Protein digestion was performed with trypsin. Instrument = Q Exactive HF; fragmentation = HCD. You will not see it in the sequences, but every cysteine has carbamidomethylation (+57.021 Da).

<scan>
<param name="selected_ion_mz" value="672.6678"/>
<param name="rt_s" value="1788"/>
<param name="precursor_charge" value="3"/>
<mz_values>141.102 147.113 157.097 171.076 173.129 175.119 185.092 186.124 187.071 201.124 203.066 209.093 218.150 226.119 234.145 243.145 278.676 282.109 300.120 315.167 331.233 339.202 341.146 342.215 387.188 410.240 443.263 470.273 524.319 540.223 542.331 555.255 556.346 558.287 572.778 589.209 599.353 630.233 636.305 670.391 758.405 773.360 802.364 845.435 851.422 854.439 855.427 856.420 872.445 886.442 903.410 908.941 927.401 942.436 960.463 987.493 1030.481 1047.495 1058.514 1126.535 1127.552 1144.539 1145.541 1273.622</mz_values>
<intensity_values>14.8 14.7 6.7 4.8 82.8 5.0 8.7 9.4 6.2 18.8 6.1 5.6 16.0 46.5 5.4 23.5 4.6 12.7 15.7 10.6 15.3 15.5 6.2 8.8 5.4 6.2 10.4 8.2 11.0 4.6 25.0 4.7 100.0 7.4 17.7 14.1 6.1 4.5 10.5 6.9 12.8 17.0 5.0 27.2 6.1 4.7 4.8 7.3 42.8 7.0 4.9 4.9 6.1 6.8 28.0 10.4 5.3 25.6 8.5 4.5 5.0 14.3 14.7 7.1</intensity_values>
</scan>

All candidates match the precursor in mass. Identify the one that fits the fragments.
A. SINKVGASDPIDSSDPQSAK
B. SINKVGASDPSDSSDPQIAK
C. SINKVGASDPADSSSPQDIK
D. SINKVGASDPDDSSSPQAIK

The answer is SINKVGASDPSDSSDPQIAK, option B. In terms of matched b and y ions, the counts are 14 for A, 19 for B, 12 for C and 15 for D.

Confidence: 0.99
Labelled peaks:
m/z 147.113: y1
m/z 157.097: int VG
m/z 173.129: a2
m/z 185.092: int PS
m/z 201.124: b2
m/z 203.066: int SD
m/z 218.150: y2
m/z 226.119: int PQ
m/z 243.145: int NK
m/z 278.676: y5^2
m/z 282.109: int SDP-H2O
m/z 300.120: int SDP
m/z 315.167: b3
m/z 331.233: y3
m/z 339.202: int PQI
m/z 341.146: int DPQ
m/z 342.215: int NKV
m/z 410.240: int PQIA
m/z 443.263: b4
m/z 524.319: b5-H2O
m/z 542.331: b5
m/z 556.346: y5
m/z 572.778: y11^2
m/z 589.209: int PSDSSD
m/z 599.353: b6
m/z 670.391: b7
m/z 758.405: y7
m/z 845.435: y8
m/z 851.422: y17^2
m/z 854.439: b9-H2O
m/z 855.427: b9-NH3
m/z 872.445: b9
m/z 960.463: y9
m/z 1030.481: y10-NH3
m/z 1047.495: y10
m/z 1126.535: y11-H2O
m/z 1144.539: y11
m/z 1145.541: y11 iso1